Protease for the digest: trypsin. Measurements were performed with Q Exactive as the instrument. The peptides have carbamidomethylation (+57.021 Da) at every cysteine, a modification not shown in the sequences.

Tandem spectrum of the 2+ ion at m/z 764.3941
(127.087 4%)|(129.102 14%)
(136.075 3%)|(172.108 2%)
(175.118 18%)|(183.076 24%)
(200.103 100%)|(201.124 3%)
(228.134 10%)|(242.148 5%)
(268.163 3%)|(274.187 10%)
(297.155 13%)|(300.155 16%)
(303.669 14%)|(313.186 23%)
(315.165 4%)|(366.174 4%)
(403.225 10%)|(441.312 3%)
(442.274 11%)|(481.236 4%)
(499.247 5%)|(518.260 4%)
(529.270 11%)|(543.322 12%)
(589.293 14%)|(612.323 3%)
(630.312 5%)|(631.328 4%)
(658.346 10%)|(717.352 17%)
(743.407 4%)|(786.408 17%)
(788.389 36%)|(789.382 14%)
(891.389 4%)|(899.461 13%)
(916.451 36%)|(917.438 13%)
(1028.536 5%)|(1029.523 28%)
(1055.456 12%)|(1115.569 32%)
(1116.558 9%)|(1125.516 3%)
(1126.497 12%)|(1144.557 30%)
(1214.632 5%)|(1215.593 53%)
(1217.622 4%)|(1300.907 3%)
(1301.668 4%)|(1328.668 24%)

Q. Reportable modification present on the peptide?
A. Negative.

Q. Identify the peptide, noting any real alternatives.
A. AQIADLQAQADEVR
How sure: confident, 99%

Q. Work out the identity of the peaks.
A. y1+ (175.118); y2+ (274.187); y3+ (403.225); y4+ (518.260); y5+ (589.293); y6+ (717.352); y7+ (788.389); y8+ (916.451); y9+ (1029.523); y10+ (1144.557); y11+ (1215.593); y12+ (1328.668); b2+ (200.103); b3+ (313.186); b5+ (499.247); b2-NH3+ (183.076); b5-H2O+ (481.236); a2+ (172.108); QI internal (242.148); IAD internal (300.155)
Apparently also in the isolation window: LNSVSELQDTPAVR [z=2] - b2+ (228.134); b3+ (315.165); y4+ (442.274); y5+ (543.322); b6+ (630.312); y6+ (658.346); y7+ (786.408); y9+ (1028.536); y10+ (1115.569); y11+ (1214.632); y12+ (1301.668)